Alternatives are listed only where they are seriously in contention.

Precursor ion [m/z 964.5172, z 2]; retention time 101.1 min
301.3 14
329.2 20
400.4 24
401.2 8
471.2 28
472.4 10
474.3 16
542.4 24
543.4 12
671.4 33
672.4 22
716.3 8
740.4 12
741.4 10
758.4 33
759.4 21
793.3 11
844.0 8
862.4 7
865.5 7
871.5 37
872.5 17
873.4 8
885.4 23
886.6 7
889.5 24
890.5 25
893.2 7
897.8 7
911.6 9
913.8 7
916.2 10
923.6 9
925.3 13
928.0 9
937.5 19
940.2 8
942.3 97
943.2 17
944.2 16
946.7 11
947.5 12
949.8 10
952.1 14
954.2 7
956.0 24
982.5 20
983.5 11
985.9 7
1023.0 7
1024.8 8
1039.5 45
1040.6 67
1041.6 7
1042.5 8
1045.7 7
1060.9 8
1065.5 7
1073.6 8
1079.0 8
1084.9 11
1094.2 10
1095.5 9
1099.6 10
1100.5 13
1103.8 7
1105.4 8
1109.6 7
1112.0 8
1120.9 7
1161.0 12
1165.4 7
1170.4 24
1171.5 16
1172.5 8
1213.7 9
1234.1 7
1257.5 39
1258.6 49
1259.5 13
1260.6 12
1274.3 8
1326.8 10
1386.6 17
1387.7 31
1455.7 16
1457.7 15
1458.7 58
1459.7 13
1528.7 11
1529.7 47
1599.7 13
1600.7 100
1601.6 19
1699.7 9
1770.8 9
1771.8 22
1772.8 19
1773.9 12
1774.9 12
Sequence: (tmt)-VAAAESMPLLLEC(nem)AR (confidence 0.99)
Elemental formula: C81[13C]4H143N20[15N]O25S2
Calculated monoisotopic mass: 1927.0110 Da
Backbone bonds with an ion: 11 of 14
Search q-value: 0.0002
Precursor neutral mass: 1927.020 Da
Peaks accounted for: a1 301.3 | b1 329.2 | b3 471.2 | b3 isotope 472.4 | y3 474.3 | b4 542.4 | b4 isotope 543.4 | b5 671.4 | y5 716.3 | b6-H2O 740.4 | b6 758.4 | b6 isotope 759.4 | b7-H2O 871.5 | b7-H2O isotope 872.5 | b7 889.5 | y7 942.3 | y7 isotope 943.2 | y8 1039.5 | b9 1099.6 | y10 1257.5 | y11 1386.6 | y12 1457.7 | y13 1528.7 | y14 1599.7

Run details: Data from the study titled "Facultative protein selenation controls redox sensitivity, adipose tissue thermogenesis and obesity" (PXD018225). Sample source (organism): Mus musculus. Protein digestion was performed with trypsin. Fragmentation was carried out by CID, with LTQ Orbitrap Velos as the instrument. Fragments were measured at unit resolution, so match them within 0.5 m/z.